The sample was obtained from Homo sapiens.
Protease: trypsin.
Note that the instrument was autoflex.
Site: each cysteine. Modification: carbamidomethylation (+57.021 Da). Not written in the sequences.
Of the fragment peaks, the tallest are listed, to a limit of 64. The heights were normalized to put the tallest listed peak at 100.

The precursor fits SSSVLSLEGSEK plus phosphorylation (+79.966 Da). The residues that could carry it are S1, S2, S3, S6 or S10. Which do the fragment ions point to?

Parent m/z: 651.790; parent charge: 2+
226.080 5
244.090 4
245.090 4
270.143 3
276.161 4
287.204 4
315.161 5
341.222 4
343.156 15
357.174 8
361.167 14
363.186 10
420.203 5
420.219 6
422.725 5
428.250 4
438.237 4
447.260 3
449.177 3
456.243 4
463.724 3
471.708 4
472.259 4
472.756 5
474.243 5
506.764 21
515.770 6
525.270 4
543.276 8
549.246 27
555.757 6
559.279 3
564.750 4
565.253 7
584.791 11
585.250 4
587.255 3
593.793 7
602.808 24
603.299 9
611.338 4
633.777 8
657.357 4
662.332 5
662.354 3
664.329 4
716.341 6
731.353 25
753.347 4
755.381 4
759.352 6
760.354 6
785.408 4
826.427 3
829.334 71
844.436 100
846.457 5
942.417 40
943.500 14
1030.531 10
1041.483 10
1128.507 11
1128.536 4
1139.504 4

Site = S6; peptide = SSSVLS(ph)LEGSEK. b4 at 361.167, y7 at 829.334 and y8 at 942.417 can be explained by S6 but not by S3. Take b4 at 361.167, y7 at 829.334 and y8 at 942.417: this evidence fits S6 and not S2. y3 at 363.186, y4 at 420.203 and y5 at 549.246 will fit S6 but will not fit S10.

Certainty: near certain, 99%
Peak labels: 276.161 [y2] | 363.186 [y3] | 420.203 [y4] | 549.246 [y5] | 662.332 [y6] | 829.334 [y7] | 942.417 [y8] | 471.708 [y8 2+] | 1041.483 [y9] | 1128.507 [y10] | 564.750 [y10 2+] | 361.167 [b4] | 731.353 [y7-H3PO4] | 844.436 [y8-H3PO4] | 422.725 [y8-H3PO4 2+] | 943.500 [y9-H3PO4] | 472.259 [y9-H3PO4 2+] | 1030.531 [y10-H3PO4] | 515.770 [y10-H3PO4 2+] | 555.757 [y10-H2O 2+] | 559.279 [y11-H3PO4 2+] | 244.090 [b3-H2O] | 343.156 [b4-H2O] | 456.243 [b5-H2O] | 543.276 [b6-H3PO4] | 785.408 [b8-H3PO4] | 602.808 [precursor-H3PO4 2+]